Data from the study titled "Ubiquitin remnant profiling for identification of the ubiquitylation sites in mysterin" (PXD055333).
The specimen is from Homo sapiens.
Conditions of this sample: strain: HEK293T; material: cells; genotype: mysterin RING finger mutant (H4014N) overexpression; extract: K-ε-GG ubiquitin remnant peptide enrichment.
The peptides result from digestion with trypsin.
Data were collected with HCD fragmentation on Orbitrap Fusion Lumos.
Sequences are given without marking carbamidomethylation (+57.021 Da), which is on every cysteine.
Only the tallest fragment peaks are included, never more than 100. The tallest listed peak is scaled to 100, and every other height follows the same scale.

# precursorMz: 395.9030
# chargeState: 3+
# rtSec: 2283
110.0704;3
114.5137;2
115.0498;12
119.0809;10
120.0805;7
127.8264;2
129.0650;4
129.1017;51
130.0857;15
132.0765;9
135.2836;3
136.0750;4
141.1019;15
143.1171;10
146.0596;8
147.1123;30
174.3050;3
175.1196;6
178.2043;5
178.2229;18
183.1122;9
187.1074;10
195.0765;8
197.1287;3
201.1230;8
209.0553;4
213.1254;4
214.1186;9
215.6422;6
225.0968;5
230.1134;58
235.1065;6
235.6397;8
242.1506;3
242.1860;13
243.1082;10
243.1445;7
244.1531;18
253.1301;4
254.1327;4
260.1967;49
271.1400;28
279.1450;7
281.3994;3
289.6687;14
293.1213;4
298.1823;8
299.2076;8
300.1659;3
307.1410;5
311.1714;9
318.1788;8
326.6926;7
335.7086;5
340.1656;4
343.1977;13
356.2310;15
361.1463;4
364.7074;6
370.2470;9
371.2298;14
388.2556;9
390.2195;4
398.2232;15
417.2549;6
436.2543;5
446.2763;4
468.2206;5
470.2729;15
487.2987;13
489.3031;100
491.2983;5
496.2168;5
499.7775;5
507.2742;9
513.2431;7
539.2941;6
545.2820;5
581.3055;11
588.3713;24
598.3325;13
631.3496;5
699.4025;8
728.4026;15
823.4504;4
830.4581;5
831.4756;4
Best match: LK[GG]NQVTQLK
P(correct): 0.99
Molecular formula: C51H92N16O16 | Theoretical neutral mass: 1184.6877 Da | Precursor error: -0.5 ppm | Matched intensity: 42% | Bonds covered: 7 of 8 | Source protein: C-1-tetrahydrofolate synthase, cytoplasmic (MTHFD1, P11586) | Protein positions: 20-28 | Protein's organism: Homo sapiens | Neutral mass: 1184.687 Da
Peaks accounted for:
- 129.10: y1-H2O
- 130.09: y1-NH3
- 147.11: y1
- 235.64: b3++
- 242.19: y2-H2O
- 260.20: y2
- 343.20: int TQL
- 356.23: b2
- 370.25: y3-H2O
- 371.23: y3-NH3
- 388.26: y3
- 470.27: b3
- 489.30: y4
- 581.31: b4-NH3
- 588.37: y5
- 598.33: b4
- 699.40: y6-NH3